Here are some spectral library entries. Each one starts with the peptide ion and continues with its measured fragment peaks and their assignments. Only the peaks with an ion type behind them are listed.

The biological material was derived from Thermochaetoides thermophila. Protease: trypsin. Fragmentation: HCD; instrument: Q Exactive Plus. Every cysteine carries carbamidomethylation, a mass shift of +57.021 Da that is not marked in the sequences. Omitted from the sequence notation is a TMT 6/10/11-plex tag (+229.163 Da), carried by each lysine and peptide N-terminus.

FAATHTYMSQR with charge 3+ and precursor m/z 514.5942
[785.359,100%] y6
[620.358,99%] b4
[110.071,93%] H immonium
[684.311,81%] y5
[508.591,80%] parent-H2O^3+
[519.311,48%] b3
[521.248,40%] y4
[602.348,29%] b4-H2O
[379.212,23%] b5^2+
[429.735,22%] b6^2+
[448.274,20%] b2
[420.730,18%] b6-H2O^2+
[452.706,17%] y7-H2O^2+
[390.208,16%] y3
[175.118,14%] y1
[592.363,11%] a4
[922.418,9%] y7
[767.349,8%] y6-H2O
[461.712,8%] y7^2+
[370.206,8%] b5-H2O^2+
[230.169,7%] intact tag
[377.237,7%] b1
[502.262,7%] b7-H2O^2+
[237.123,7%] TY-CO internal
[373.182,7%] y3-NH3
[904.408,7%] y7-H2O
[239.113,6%] TH internal
[757.418,5%] b5
[491.318,4%] a3
[265.117,4%] TY internal
[216.097,4%] SQ internal
[286.149,4%] y2-NH3
[574.267,3%] y10-H2O^2+
[611.302,3%] b9-H2O^2+
[667.288,3%] y5-NH3
[504.221,3%] y4-NH3
[303.177,3%] y2
[511.266,3%] b7^2+
[567.782,3%] b8-H2O^2+
[158.092,3%] y1-NH3
Assignment confidence: almost certain

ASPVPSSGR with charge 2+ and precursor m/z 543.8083
[584.359,100%] b4
[699.377,57%] y7
[786.409,56%] y8
[388.238,45%] b2
[230.170,45%] intact tag
[301.206,42%] b1
[534.803,38%] parent-H2O^2+
[486.229,34%] y5-NH3
[556.364,30%] a4
[175.119,27%] y1
[503.256,25%] y5
[273.212,18%] a1
[912.500,14%] b8
[360.243,13%] a2
[855.476,11%] b7
[768.450,11%] b6
[302.145,10%] y3-NH3
[158.092,9%] y1-NH3
[112.087,7%] R-NH3 immonium
[215.113,7%] y2-NH3
[254.113,5%] PSS-H2O internal
[185.092,4%] SP internal
[740.451,4%] a6
[232.139,4%] y2
[485.290,4%] b3
[602.322,4%] y6
[272.123,3%] PSS internal
[682.352,3%] y7-NH3
[750.434,3%] b6-H2O
[319.172,3%] y3
Assignment confidence: almost certain

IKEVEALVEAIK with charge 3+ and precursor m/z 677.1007
[621.396,100%] b7^2+
[564.853,96%] b6^2+
[689.438,78%] y4
[376.275,66%] y1
[529.336,57%] b5^2+
[670.930,55%] b8^2+
[735.451,53%] b9^2+
[560.396,52%] y3
[788.507,46%] y5
[489.358,34%] y2
[230.169,28%] intact tag
[770.970,28%] b10^2+
[415.280,21%] b3^2+
[901.586,14%] y6
[464.814,13%] b4^2+
[671.095,13%] parent-H2O^3+
[1057.664,11%] b5
[1128.700,11%] b6
[844.020,8%] y11^2+
[972.633,8%] y7
[1241.790,8%] b7
[343.253,8%] b1
[1101.664,8%] y8
Assignment confidence: almost certain

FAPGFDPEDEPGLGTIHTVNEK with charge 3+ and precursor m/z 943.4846
[864.443,100%] b6
[819.476,52%] y5
[956.534,50%] y6
[448.274,43%] b2
[747.926,39%] y12^2+
[718.429,33%] y4
[619.360,31%] y3
[1334.606,30%] b10
[1205.563,25%] b9
[230.170,25%] intact tag
[983.007,24%] y16^2+
[377.237,20%] b1
[478.770,18%] y6^2+
[1227.693,16%] y9
[376.274,16%] y1
[749.417,16%] b5
[342.128,14%] DPE internal
[110.071,13%] H immonium
[803.444,11%] y13-H2O^2+
[738.920,11%] y12-H2O^2+
[505.317,11%] y2
[937.482,10%] parent-H2O^3+
[417.175,10%] PGFD internal
[469.765,10%] y6-H2O^2+
[1069.621,9%] y7
[471.171,8%] PEDE internal
[1494.851,8%] y12
[974.003,8%] y16-H2O^2+
[420.280,7%] a2
[155.081,7%] PG internal
[1191.093,7%] y20^2+
[1090.536,7%] b8
[602.347,7%] b4
[349.243,6%] a1
[812.450,6%] y13^2+
[1170.667,5%] y8
[938.520,5%] y6-H2O
[721.420,5%] a5
[1005.496,5%] b17^2+
[614.346,5%] y9^2+
[268.165,5%] PGL internal
[239.112,4%] HT internal
[1306.612,4%] a10
[227.102,4%] PE internal
[1397.788,4%] y11
[801.469,4%] y5-H2O
[699.401,3%] y11^2+
Assignment confidence: almost certain

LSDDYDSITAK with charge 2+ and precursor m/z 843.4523
[230.169,100%] intact tag
[748.475,70%] y5
[938.428,68%] b6
[660.338,63%] b4
[376.274,50%] y1
[545.312,45%] b3
[1026.566,40%] y7
[548.359,38%] y3
[1343.647,34%] y10
[1141.590,31%] y8
[343.253,31%] b1
[447.311,30%] y2
[1025.457,28%] b7
[834.446,26%] parent-H2O^2+
[1239.591,22%] b9
[1138.543,21%] b8
[315.258,17%] a1
[863.502,16%] y6
[430.285,13%] b2
[136.075,11%] Y immonium
[1120.531,10%] b8-H2O
[1310.625,10%] b10
[1221.571,9%] b9-H2O
[823.400,9%] b5
[1256.610,8%] y9
[1007.448,8%] b7-H2O
[661.443,7%] y4
[1292.616,6%] b10-H2O
[1110.546,6%] a8
Assignment confidence: almost certain

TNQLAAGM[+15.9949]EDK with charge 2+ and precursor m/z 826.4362
[794.439,100%] parent-CH4SO^2+
[230.170,14%] intact tag
[376.274,13%] y1
[757.439,8%] b5
[902.477,8%] y7-CH4SO
[686.401,8%] b4
[573.318,7%] b3
[1212.601,6%] b10-CH4SO
[828.476,5%] b6
[831.436,5%] y6-CH4SO
[760.402,5%] y5-CH4SO
[331.216,4%] b1
[817.931,3%] parent-NH3^2+
[1015.563,3%] y8-CH4SO
[445.260,3%] b2
[491.301,3%] y2
[817.431,3%] parent-H2O^2+
[545.324,3%] a3
[1257.659,2%] y10-CH4SO
[895.438,2%] y6
[620.346,2%] y3
[658.405,2%] a4
[703.379,2%] y4-CH4SO
[966.477,2%] y7
[885.494,2%] b7
[824.399,2%] y5
[1097.576,2%] b9-CH4SO
[1276.598,2%] b10
[417.266,1%] a2
[968.532,1%] b8-CH4SO
[1143.616,1%] y9-CH4SO
[303.223,1%] a1
Assignment confidence: almost certain